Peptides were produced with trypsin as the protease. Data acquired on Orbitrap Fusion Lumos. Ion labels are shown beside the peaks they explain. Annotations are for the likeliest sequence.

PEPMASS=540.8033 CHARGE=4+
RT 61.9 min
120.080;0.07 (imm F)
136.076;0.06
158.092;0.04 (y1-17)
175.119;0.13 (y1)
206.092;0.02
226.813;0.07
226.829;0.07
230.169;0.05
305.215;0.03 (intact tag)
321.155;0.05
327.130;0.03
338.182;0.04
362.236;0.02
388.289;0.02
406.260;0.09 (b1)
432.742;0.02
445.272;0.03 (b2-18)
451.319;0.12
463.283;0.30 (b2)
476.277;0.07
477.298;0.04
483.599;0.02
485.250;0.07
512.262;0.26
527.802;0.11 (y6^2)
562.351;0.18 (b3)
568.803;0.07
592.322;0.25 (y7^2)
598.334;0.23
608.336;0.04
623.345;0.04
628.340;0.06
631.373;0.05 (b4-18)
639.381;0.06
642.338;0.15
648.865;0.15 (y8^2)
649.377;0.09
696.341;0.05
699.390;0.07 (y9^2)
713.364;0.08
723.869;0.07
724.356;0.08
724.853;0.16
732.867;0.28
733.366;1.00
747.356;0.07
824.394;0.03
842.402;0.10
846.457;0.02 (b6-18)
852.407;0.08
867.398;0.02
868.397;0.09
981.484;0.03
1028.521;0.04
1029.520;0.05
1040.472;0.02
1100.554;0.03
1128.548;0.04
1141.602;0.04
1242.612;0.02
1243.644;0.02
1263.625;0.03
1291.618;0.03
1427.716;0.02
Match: [TMTpro]-TGVSNTLENEFK[TMTpro]GR - firm, 99%
Formula: C81[13C]14H156N22[15N]4O30
Intensity explained: 26%
Cleavages seen: 8 of 13
Probable second peptide in the scan: [TMTpro]-GNFREDLFYR [z=3] - 338.182 -> y2; 476.277 -> b2; 485.250 -> y3; 598.334 -> y4; 623.345 -> b3; 713.364 -> y5; 842.402 -> y6